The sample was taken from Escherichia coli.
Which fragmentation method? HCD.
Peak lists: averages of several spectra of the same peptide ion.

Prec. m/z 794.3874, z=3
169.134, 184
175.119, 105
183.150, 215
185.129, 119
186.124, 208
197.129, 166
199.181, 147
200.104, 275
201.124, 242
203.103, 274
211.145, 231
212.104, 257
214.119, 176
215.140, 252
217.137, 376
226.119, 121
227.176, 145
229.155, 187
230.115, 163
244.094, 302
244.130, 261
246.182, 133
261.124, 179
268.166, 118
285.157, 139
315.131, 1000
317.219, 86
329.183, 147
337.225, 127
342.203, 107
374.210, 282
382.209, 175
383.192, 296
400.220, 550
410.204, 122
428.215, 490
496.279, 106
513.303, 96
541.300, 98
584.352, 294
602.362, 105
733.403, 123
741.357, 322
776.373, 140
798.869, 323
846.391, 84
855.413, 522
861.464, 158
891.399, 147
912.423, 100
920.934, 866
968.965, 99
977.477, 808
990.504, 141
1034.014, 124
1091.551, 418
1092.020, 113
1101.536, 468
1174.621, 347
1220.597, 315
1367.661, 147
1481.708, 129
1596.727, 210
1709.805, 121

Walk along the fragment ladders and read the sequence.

From precursor m/z 794.3874 and charge 3+, the neutral mass comes to 2380.140 Da.

The y ladder begins at 19.018 (water plus a proton) and is read from the C-terminus:
y2 246.182: +227.164 = possibly K + V
y3 317.219: +71.037 = A
y5 602.362: +285.143 = possibly E + R, or V + W
y6 733.403: +131.041 = M
y7 861.464: +128.061 = Q
y8 990.504: +129.040 = E
y9 1091.551: +101.047 = T
y10 1220.597: +129.046 = E
y11 1367.661: +147.064 = F
y12 1481.708: +114.047 = N
y13 1596.727: +115.019 = D
y14 1709.805: +113.078 = L/I
Step from the final y ion to the whole peptide (MH+): 671.34 = a gap of unknown composition

Stepping through the b ions from the N-terminus, beginning from a proton (1.007):
b ion 200.104: +199.097 = possibly A + Q
b ion 315.131: +115.027 = D
b ion 428.215: +113.084 = L/I
b ion 541.300: +113.085 = L/I

The complement of y 1709.805 lies 131.05 from b 541.300: M

Together the steps give <199.097>DLLMLDNFETEQM<285.143>A<227.164>, with each open stretch written as its mass. Read L as L or I.

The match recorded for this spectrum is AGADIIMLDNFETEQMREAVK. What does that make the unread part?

199.097 = AGA (calculated 199.096)
285.143 = RE (calculated 285.144)
227.164 = VK (calculated 227.163)
The peptide's calculated mass is 2380.140 Da.

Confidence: firm
Peak labels:
  199.181 II-CO internal
  200.104 b3
  227.176 II internal
  229.155 y2-NH3
  244.094 GAD internal
  246.182 y2
  315.131 b4
  317.219 y3
  342.203 DII internal
  400.220 a5
  410.204 b5-H2O
  428.215 b5
  513.303 a6
  541.300 b6
  584.352 y5-H2O
  602.362 y5
  733.403 y6
  741.357 y12^2
  798.869 y13^2
  855.413 y14^2
  861.464 y7
  912.423 y15-NH3^2
  920.934 y15^2
  968.965 y16-NH3^2
  977.477 y16^2
  990.504 y8
  1034.014 y17^2
  1091.551 y9
  1220.597 y10
  1367.661 y11
  1481.708 y12
  1596.727 y13
  1709.805 y14